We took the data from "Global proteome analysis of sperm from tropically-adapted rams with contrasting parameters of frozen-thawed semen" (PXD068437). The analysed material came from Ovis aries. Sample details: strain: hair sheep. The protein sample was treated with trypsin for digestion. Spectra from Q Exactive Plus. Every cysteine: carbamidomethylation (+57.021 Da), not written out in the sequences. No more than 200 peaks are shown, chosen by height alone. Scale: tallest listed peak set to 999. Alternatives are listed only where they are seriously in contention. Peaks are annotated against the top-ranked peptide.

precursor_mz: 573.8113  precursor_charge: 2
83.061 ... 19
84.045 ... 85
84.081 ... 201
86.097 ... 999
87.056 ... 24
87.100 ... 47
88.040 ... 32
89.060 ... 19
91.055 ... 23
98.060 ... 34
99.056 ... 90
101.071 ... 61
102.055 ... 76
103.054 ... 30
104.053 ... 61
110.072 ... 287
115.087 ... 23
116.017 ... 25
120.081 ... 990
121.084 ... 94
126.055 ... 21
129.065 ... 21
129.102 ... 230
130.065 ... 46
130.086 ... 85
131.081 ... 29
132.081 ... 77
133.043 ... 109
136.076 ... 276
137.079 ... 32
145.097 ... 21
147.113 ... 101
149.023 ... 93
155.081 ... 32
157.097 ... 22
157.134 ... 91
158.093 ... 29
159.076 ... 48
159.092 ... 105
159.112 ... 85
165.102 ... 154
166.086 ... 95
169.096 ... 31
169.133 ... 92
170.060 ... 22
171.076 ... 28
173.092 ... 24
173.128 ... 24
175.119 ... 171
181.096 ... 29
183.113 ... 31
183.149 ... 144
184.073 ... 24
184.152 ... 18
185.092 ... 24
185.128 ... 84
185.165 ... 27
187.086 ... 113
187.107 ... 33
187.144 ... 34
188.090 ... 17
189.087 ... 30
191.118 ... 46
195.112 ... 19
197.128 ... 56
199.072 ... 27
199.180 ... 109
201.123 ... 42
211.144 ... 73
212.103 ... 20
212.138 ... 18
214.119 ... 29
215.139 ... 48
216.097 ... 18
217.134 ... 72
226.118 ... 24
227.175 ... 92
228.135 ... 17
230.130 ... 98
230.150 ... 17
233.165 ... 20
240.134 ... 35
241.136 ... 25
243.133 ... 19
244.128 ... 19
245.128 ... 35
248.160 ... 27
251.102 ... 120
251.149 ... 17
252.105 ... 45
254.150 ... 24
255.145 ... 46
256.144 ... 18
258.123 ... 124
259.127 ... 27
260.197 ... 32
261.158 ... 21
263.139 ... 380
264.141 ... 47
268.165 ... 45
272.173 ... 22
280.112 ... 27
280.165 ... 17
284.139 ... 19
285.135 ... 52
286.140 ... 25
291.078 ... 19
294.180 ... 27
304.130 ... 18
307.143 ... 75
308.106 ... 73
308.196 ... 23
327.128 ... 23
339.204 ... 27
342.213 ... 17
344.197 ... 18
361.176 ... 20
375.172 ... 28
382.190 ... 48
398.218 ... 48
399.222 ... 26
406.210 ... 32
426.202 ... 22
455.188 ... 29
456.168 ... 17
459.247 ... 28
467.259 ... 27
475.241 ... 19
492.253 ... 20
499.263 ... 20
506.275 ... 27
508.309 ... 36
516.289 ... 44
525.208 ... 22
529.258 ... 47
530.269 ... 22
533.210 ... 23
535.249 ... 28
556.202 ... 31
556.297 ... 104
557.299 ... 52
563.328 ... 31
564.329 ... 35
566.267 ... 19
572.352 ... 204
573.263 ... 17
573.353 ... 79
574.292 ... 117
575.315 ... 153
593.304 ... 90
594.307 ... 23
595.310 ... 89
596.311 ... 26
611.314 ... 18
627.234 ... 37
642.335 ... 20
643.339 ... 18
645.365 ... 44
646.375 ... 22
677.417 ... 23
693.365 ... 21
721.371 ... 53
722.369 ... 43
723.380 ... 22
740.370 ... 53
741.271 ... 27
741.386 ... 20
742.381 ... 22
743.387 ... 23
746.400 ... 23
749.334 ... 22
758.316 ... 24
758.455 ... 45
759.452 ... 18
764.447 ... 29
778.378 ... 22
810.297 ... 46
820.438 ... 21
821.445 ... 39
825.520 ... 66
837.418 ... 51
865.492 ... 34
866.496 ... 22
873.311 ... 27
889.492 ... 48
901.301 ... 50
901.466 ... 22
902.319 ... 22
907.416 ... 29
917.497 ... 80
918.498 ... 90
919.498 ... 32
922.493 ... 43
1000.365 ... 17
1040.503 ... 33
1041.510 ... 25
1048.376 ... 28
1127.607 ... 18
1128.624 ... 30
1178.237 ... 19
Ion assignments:
84.081,immonium K-NH3
86.097,immonium L/I
87.100,immonium L/I iso1
104.053,immonium M
110.072,immonium H
120.081,immonium F
121.084,immonium F iso1
129.102,y1-H2O
130.086,y1-NH3
147.113,y1
159.092,immonium W
230.130,a2
230.150,y2-H2O
248.160,y2
258.123,b2
259.127,b2 iso1
382.190,int. MIH
398.218,int. IHF
399.222,int. IHF iso1
499.263,int. HFLT
508.309,y4
529.258,int. MIHF
645.365,y5
758.455,y6
759.452,y6 iso1
889.492,y7
Peptide call: AWMIHFLTK [0.98]
Formula: C56H83N13O11S | Monoisotopic mass: 1145.6056 Da | Explained intensity: 33% | Bond coverage: 6 of 8 | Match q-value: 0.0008 | Precursor neutral mass: 1145.608 Da | Residues the ladder does not order: A1-W2, F6-L7